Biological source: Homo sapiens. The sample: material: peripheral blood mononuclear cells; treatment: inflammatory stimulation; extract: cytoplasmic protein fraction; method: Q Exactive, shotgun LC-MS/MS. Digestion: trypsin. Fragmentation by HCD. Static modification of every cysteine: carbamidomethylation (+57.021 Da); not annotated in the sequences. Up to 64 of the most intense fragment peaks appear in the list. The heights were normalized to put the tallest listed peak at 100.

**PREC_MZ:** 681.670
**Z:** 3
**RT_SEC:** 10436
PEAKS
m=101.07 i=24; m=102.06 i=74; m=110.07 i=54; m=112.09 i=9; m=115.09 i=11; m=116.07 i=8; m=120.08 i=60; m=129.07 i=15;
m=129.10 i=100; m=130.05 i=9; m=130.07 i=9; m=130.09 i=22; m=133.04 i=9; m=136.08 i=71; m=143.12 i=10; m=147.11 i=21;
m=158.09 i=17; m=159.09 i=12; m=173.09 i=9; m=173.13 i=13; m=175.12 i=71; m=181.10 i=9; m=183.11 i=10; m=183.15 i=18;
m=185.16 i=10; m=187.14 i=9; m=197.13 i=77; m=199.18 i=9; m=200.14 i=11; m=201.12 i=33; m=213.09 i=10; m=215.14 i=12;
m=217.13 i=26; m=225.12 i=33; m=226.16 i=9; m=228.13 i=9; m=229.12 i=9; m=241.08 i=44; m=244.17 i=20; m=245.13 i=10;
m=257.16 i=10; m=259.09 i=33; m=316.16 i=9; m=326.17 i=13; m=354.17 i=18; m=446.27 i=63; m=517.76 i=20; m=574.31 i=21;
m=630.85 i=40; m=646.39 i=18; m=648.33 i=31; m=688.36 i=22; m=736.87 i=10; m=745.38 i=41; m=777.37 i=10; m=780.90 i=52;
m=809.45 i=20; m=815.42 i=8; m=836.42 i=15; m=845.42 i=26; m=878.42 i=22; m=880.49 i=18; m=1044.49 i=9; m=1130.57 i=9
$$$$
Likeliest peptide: [-17.0265]-QLEEANDLLRTESDTAVR
Reliability: 99%
Theoretical neutral mass: 2041.9916 Da; Share of listed intensity explained: 56%; Protein: Rho-associated protein kinase 1 (ROCK1, Q13464); Position in protein: 546-563
Peaks accounted for: 197.13 a2, 102.06 immonium E, 175.12 y1, 446.27 y4, 780.90 y14 2+, 241.08 internal-EE-H2O, 745.38 y13 2+, 630.85 y11 2+, 201.12 internal-DL-CO, 225.12 b2, 259.09 internal-EE, 648.33 y6, 845.42 y15 2+, 101.07 immonium Q, 878.42 y8, 688.36 y12 2+, 574.31 y10 2+, 517.76 y9 2+, 354.17 b3, 158.09 y1-NH3, 836.42 y15-H2O 2+, 326.17 a3, 736.87 y13-NH3 2+, 257.16 y2-NH3, 777.37 y7, 1130.57 y10-NH3, 229.12 internal-DL, 173.09 internal-TA, 112.09 immonium R-NH3